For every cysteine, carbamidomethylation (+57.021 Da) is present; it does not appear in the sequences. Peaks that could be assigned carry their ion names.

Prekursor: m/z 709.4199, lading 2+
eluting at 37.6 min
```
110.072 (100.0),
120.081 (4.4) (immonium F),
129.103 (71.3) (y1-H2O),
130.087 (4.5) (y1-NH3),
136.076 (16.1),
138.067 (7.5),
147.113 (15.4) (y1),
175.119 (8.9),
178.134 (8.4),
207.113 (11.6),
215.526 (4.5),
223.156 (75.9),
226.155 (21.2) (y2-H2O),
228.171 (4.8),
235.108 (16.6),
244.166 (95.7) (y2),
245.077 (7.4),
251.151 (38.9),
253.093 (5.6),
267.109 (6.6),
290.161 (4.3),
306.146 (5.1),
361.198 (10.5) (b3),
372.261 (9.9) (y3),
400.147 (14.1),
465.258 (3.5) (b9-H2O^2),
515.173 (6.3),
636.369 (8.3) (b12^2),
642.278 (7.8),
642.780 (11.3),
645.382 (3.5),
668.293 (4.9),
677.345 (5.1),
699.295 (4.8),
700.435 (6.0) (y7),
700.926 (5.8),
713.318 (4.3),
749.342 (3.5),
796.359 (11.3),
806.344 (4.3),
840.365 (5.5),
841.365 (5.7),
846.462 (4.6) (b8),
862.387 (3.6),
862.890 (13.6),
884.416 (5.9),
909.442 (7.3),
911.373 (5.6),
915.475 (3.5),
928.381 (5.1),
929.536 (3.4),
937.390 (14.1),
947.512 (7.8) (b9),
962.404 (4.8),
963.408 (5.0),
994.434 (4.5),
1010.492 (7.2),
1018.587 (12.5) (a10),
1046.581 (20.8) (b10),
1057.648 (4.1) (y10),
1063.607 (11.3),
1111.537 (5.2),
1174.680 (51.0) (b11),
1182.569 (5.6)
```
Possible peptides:
* FGRPFLGATVKPK - 99%
Calculated mass: 1416.8242 Da; Error: +0.8 ppm; Cleavages seen: 7 of 12; Protein match: Ribulose bisphosphate carboxylase large chain (rbcL, P24313); Taxon: Ectocarpus siliculosus

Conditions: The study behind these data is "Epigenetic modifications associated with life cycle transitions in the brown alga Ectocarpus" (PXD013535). The sample derives from Ectocarpus siliculosus. Sample conditions: strain: Ec32; material: histones from isolated nuclei; extract: acid-extracted histones, SDS-PAGE gel band, protease digest. The digest was prepared with trypsin. MS2 spectra: HCD, acquired on Q Exactive HF-X.